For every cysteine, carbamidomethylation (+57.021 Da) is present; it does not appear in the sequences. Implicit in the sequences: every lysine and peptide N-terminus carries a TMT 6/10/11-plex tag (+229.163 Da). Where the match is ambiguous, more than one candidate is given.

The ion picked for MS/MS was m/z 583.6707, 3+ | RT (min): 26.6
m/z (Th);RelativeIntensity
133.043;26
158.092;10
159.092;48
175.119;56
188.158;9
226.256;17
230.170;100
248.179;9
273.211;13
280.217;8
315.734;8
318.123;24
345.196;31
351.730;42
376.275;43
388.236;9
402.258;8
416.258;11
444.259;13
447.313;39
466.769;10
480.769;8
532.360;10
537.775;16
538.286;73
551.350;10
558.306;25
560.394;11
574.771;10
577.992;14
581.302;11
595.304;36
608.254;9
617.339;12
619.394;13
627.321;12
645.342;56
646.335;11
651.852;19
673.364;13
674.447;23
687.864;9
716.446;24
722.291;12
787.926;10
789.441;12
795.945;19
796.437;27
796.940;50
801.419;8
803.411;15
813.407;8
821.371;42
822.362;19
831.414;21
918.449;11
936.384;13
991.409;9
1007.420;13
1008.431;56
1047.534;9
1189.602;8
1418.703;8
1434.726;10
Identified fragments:
230.170: intact tag
351.730: b2²⁺
376.275: y1
416.258: b3²⁺
447.313: y2
480.769: b4²⁺
538.286: b5²⁺
560.394: y3
577.992: prec-NH3³⁺
595.304: b6²⁺
651.852: b7²⁺
674.447: y4
1047.534: y7
1189.602: b6
Top candidate: KDEEDNLAK
How sure: near certain, 99%
Modifications: only the fixed ones
Error: -1.3 ppm
Bonds covered: 7 of 8
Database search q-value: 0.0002
Species: Homo sapiens

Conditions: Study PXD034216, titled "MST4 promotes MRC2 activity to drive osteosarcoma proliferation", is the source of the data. Sample source (organism): Homo sapiens. Recorded for this sample: strain: SaOS-2; material: osteosarcoma cells; tmt mix: MST4 overexpression and empty vector control, three replicates each. Digested with trypsin. Spectra from Orbitrap Fusion, fragmentation method HCD.